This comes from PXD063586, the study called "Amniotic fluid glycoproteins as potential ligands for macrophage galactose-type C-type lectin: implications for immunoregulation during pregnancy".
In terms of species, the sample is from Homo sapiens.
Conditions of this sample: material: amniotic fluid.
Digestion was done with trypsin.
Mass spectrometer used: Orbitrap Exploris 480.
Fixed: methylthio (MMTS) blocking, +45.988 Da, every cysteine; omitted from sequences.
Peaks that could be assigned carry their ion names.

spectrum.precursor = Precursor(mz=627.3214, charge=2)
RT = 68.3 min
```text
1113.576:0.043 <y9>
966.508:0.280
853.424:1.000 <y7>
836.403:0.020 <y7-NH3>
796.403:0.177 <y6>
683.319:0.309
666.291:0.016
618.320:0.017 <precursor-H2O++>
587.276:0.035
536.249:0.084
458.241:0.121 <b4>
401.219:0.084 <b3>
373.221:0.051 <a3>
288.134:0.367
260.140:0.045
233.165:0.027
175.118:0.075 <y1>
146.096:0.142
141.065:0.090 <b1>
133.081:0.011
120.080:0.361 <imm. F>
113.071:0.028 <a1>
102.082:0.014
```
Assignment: (+26.02)-NIFGRYSSQR
ID confidence: very low
Not ruled out: (+26.02)-NFIGRYSSQR - very low
The peaks leave doubt about the order of one residue pair.
Neutral mass: 1252.628 Da